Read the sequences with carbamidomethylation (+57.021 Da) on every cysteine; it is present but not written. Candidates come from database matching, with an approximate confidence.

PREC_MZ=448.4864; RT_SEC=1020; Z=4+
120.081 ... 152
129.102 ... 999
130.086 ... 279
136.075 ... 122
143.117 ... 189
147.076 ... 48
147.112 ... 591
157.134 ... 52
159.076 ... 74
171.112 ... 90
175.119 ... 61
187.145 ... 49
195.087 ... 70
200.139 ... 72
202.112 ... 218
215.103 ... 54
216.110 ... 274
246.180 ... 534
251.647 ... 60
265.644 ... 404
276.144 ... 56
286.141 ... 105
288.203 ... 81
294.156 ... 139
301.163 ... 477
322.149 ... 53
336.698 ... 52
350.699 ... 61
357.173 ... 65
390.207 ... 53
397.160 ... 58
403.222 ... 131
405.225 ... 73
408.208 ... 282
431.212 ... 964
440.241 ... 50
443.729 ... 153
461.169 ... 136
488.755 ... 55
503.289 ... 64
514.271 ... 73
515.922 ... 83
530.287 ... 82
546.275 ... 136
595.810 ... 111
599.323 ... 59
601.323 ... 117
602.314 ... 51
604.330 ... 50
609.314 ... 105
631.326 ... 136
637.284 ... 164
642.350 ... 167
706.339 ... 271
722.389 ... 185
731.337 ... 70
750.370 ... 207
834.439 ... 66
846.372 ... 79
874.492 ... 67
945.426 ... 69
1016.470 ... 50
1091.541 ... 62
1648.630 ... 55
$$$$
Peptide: HGVHVAVDAAKPM(ox)TDVK (prob. 0.99)
Modifications: oxidation on M13
Monoisotopic mass: 1789.9145 Da
Cleavages seen: 12 of 16
Species: Caenorhabditis elegans
Order taken from the database: H1-G2, P12-D15
Fragment annotation:
- y(1)-H2O, 129.10
- y(1)-NH3, 130.09
- int VA-CO, 143.12
- y(1), 147.11
- int VA, 171.11
- b(2), 195.09
- int AK, 200.14
- int VD, 215.10
- b(4)^2+, 216.11
- y(2), 246.18
- b(5)^2+, 265.64
- b(3)-H2O, 276.14
- int AVD, 286.14
- b(3), 294.16
- b(6)^2+, 301.16
- b(7)^2+, 350.70
- int AVDA, 357.17
- a(4), 403.22
- b(8)^2+, 408.21
- b(4), 431.21
- b(9)^2+, 443.73
- int PM(ox)TD, 461.17
- y(9)^2+, 488.76
- y(10)-CH4SO^2+, 514.27
- b(15)^3+, 515.92
- b(5), 530.29
- y(10)^2+, 546.28
- y(11)^2+, 595.81
- y(12)-CH4SO^2+, 599.32
- b(6), 601.32
- y(12)^2+, 631.33
- y(6), 706.34
- y(7), 834.44
- y(10), 1091.54

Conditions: The sample was prepared from Caenorhabditis elegans. Sample conditions: material: embryos; treatment: heat stress (26 °C); extract: GFP-Trap immunoprecipitation. The peptides come from proteins digested with trypsin. The fragmentation method was HCD, and the measurements were made on Orbitrap Exploris 480.